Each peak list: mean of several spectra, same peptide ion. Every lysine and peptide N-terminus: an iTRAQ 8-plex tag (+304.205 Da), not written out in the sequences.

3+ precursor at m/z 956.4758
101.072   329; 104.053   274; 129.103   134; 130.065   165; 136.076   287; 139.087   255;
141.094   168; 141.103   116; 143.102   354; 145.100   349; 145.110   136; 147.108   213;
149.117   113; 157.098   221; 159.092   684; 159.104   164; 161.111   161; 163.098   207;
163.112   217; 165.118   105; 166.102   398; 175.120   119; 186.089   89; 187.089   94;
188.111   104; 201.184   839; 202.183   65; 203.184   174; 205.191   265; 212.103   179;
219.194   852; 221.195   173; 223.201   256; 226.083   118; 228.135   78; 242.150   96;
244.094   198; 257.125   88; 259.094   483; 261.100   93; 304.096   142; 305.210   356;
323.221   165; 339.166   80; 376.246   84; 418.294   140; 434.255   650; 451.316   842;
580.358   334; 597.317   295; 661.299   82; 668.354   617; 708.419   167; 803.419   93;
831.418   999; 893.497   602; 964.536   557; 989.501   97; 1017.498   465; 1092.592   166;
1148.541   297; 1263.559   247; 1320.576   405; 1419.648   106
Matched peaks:
  451.316 y(1)
  580.358 y(2)
  708.419 y(3)
  893.497 y(5)
  964.536 y(6)
  1092.592 y(7)
  434.255 b(1)
  597.317 b(2)
  668.354 b(3)
  831.418 b(4)
  1017.498 b(5)
  1148.541 b(6)
  1263.559 b(7)
  1320.576 b(8)
  1419.648 b(9)
  803.419 a(4)
  989.501 a(5)
  129.103 int GV-CO
  157.098 int GV
  186.089 int GQ
  226.083 int EN-H2O
  228.135 int NL
  242.150 int LQ
  244.094 int EN
  257.125 int QQ
  304.096 int MDG
  101.072 Imm-Q
  104.053 Imm-M
  136.076 Imm-Y
  159.092 Imm-W
  305.210 cleaved tag
Possible peptides:
  EYAYWMDGVENLQAGQQEK, probability 99%
Modified residues: only the fixed ones
Formula: C113[13C]14H191N31[15N]2O40S
Bond coverage: 15 of 18
From protein: Periplasmic trehalase (treA, P13482)
Position in protein: 237-255
Taxon: Escherichia coli
Residues the ladder does not order: E10-L12, G15-Q16

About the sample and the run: Species sampled: Escherichia coli. Fragmentation was done with HCD.